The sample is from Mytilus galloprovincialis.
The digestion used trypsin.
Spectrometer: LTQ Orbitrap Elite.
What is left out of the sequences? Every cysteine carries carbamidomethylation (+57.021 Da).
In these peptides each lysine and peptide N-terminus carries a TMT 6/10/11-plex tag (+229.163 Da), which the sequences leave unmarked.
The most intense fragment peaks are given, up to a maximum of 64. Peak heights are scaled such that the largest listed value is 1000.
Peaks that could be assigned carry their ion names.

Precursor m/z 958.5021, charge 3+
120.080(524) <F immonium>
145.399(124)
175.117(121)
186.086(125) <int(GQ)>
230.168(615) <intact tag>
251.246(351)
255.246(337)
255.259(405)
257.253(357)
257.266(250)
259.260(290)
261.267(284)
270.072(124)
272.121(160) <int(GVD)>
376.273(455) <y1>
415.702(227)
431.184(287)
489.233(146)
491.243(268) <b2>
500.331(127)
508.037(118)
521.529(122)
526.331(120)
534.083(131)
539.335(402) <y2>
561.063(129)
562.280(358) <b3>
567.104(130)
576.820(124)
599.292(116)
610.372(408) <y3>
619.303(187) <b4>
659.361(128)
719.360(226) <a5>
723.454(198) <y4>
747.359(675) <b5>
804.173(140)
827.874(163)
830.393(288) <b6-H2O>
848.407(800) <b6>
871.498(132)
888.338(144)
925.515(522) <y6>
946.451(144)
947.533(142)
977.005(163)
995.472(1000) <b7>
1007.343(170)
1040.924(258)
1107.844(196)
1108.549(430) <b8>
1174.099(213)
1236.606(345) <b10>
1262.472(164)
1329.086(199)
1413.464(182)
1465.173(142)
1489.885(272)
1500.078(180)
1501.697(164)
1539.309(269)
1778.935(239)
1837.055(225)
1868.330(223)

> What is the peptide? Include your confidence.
{"TCAGQTFLAGVDALTNVSDLAYK": "firm"}